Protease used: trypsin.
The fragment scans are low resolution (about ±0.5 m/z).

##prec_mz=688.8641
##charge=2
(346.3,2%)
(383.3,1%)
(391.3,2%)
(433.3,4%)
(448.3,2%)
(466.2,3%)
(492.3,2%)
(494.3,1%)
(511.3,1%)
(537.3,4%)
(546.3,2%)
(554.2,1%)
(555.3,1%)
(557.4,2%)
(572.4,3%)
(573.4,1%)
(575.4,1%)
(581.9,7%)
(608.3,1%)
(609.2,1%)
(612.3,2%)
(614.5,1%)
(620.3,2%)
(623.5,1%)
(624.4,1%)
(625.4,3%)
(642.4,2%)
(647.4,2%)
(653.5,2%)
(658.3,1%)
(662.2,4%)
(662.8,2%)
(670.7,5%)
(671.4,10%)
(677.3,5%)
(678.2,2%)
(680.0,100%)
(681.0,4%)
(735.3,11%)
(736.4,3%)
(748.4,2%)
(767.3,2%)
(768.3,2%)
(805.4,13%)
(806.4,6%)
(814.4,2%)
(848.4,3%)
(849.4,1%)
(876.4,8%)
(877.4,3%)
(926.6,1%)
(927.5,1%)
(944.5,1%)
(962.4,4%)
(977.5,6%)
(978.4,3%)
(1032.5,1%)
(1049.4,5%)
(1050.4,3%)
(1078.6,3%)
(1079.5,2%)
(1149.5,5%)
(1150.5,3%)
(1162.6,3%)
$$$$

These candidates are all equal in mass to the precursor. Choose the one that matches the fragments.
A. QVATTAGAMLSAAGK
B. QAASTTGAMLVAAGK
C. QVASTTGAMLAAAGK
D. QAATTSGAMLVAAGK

It's A: QVATTAGAMLSAAGK.

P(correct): 99%
Assigned peaks: 680.0 = precursor-H2O^2, 805.4 = y9, 876.4 = y10, 977.5 = y11, 806.4 = y9 isotope, 1149.5 = y13, 677.3 = y7, 433.3 = y5, 1150.5 = y13 isotope, 978.4 = y11 isotope, 572.4 = b6, 1078.6 = y12, 877.4 = y10 isotope, 546.3 = y6, 748.4 = y8, 1079.5 = y12 isotope, 678.2 = y7 isotope, 573.4 = b6 isotope